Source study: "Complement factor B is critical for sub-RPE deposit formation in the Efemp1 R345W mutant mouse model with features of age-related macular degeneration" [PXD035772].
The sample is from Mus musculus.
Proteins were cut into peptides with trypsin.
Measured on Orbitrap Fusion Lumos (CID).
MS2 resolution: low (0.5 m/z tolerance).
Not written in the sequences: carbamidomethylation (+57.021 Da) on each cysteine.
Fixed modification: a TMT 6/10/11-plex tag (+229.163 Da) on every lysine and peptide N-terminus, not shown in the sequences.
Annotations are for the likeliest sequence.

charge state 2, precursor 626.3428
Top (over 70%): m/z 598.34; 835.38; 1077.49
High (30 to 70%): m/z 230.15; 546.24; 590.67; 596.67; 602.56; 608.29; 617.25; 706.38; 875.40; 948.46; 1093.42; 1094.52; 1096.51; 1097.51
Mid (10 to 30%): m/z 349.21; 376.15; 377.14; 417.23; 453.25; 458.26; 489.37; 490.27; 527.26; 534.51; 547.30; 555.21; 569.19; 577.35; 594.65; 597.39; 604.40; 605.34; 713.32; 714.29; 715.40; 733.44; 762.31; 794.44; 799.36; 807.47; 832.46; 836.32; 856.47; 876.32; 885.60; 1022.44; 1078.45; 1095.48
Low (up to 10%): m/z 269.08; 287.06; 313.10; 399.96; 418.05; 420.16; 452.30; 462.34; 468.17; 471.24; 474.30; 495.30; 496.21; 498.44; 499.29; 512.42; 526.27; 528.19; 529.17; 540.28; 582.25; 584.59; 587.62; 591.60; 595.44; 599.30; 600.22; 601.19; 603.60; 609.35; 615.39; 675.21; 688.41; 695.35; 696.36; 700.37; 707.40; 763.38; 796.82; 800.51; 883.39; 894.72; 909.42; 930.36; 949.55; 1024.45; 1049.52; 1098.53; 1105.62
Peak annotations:
* 417.23 = y3+ +IER
* 546.24 = y4+ +E
* 675.21 = y5+ +E
* 762.31 = y6+ +S
* 875.40 = y7+ +I
* 377.14 = b1+ +F
* 490.27 = b2+ +I
* 577.35 = b3+ +S
* 706.38 = b4+ +E
* 835.38 = b5+ +E
* 948.46 = b6+ +I
* 1077.49 = b7+ +E
* 287.06 = y2-NH3+
* 688.41 = b4-H2O+
* 349.21 = a1+
* 462.34 = a2+
* 1049.52 = a7+
* 617.25 = parent-H2O++
* 418.05 = y3+ 13C
* 547.30 = y4+ 13C
* 707.40 = b4+ 13C
* 763.38 = y6+ 13C
* 836.32 = b5+ 13C
* 876.32 = y7+ 13C
* 949.55 = b6+ 13C
* 1078.45 = b7+ 13C
Candidate: FISEEIER (99%)
Modifications: only the fixed ones; Error: +0.1 ppm; Matched intensity: 37%; Bonds covered: 7 of 7; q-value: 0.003; From protein: Nesprin-2 (Syne2, Q6ZWQ0); Observed mass: 1250.671 Da; Order taken from the database: none